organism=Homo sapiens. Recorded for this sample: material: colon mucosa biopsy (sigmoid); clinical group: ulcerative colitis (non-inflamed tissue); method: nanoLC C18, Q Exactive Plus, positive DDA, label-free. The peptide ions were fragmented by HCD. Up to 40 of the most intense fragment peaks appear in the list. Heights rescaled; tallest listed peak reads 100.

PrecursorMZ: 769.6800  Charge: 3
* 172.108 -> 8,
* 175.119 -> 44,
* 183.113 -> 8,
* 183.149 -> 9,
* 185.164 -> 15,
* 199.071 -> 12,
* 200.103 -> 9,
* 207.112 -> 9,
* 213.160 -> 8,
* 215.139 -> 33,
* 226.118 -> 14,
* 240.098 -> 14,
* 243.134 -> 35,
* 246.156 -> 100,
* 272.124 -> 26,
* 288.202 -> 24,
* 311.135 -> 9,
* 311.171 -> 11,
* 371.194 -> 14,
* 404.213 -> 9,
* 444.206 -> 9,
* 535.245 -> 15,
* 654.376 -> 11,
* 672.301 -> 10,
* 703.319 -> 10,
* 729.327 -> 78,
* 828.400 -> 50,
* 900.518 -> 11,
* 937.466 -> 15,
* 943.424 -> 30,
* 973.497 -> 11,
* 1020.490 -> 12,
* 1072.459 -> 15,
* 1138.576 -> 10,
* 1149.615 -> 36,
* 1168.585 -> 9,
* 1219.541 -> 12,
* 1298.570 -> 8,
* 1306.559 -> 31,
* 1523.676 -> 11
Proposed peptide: LEQAGVDASESFEDVGHSSDAR at M+1 (0.90)
Formula: C94H144N28O40
Share of listed intensity explained: 63%
Protein match: Cytochrome b5 type B (CYB5B, O43169)
Species: Homo sapiens
Explained peaks:
y2: 246.156
y7: 729.327
y8: 828.400
y1: 175.119
b2: 243.134
a2: 215.139
y12: 1306.559
y9: 943.424
int GVD: 272.124
y10: 1072.459
y5: 535.245
b3: 371.194
y11: 1219.541
y6: 672.301
int QA: 200.103
int QA-CO: 172.108